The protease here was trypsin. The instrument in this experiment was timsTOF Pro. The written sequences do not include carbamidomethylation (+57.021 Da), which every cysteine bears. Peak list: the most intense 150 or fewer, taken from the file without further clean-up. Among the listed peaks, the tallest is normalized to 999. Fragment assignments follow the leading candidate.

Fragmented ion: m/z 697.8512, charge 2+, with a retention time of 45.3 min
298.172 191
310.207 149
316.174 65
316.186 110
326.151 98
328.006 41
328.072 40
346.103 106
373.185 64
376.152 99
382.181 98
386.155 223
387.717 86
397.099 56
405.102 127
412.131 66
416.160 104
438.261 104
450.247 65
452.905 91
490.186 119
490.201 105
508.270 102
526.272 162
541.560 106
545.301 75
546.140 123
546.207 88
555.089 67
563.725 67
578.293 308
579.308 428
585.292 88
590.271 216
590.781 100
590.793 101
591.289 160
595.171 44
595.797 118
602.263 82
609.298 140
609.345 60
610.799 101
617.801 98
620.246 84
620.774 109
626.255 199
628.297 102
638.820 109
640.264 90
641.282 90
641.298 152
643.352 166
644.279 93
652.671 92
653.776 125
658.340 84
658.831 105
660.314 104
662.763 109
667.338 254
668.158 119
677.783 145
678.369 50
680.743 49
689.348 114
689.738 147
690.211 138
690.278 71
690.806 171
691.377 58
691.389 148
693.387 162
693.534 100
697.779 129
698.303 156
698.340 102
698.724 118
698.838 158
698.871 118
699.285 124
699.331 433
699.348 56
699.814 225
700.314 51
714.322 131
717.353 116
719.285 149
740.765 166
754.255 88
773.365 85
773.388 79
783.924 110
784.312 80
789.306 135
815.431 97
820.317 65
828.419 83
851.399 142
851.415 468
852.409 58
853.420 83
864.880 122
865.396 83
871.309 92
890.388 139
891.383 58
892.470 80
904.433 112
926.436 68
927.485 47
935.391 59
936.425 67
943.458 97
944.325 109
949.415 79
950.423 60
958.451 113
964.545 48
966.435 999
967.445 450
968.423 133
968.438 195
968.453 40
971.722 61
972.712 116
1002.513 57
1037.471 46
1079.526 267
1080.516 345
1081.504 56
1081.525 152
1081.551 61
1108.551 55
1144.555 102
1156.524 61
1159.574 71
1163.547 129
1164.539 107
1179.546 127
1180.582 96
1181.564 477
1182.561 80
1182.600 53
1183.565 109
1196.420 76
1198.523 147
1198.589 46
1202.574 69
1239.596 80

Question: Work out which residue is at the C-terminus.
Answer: Arginine, written R.

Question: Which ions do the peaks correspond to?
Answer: y3+ at 450.25 | y4+ at 578.29 | y5+ at 691.39 | y6+ at 851.42 | y7+ at 966.44 | y8+ at 1079.53 | y9+ at 1180.58 | y9++ at 590.79 | b3+ at 316.19 | y7-NH3+ at 949.42 | y9-NH3+ at 1163.55 | y10-NH3++ at 638.82 | b3-H2O+ at 298.17 | b10-H2O+ at 1202.57 | p-NH3++ at 689.35 | y7-NH3+ isotope at 950.42 | y7+ isotope at 967.45 | y7+ 2nd isotope at 968.45

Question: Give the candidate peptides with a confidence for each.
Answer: TLTIDCLQFQR
Conf.: high, 99%
Also possible: none in contention